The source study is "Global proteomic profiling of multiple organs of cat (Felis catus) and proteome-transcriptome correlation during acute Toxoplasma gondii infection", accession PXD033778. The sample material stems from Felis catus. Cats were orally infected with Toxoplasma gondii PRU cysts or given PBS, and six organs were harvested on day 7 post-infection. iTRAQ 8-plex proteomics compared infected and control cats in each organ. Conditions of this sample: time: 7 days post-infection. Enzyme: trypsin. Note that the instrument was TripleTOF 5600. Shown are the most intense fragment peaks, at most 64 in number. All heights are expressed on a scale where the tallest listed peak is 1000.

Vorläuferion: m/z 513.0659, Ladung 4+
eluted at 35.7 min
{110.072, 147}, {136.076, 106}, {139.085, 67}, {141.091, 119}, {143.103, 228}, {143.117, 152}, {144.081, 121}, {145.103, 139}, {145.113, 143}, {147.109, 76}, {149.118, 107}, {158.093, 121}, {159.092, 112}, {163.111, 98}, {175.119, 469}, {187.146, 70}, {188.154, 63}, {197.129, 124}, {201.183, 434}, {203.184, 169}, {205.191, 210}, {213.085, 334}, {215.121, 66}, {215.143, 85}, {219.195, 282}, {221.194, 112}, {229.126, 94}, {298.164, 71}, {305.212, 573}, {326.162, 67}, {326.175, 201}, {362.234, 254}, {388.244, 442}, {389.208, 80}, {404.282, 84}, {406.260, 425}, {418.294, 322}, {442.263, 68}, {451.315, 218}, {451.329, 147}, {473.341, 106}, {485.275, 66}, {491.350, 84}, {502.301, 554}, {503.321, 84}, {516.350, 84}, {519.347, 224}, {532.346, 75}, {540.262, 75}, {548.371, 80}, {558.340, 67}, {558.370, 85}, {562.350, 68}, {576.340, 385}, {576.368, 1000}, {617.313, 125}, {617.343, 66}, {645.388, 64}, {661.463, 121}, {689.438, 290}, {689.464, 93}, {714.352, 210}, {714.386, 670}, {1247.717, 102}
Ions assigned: y1-NH3 at 158.093, y1 at 175.119, intact tag at 305.212, y3 at 389.208, b1 at 406.260, y4-NH3 at 485.275, a2 at 491.350, y4 at 502.301, b2 at 519.347, a3 at 548.371, b3 at 576.368, K(+304.21)PD internal at 645.388, b4 at 689.438, y6 at 714.386, y8 at 1247.717
Top hit: (+304.21)-TIGILTK(+304.21)PDLVDR (99%)
Elemental formula: C78[13C]14H161N23[15N]2O26; Monoisotopic mass: 2048.2455 Da; Mass error: -5.4 ppm; Share of listed intensity explained: 40%; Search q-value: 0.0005; Protein: Interferon-induced GTP-binding protein Mx1 (MX1, A0ABI7XYM1); Protein's organism: Felis catus; Precursor neutral mass: 2048.234 Da; Order not shown by the fragments: T6-K7, P8-D9, V11-D12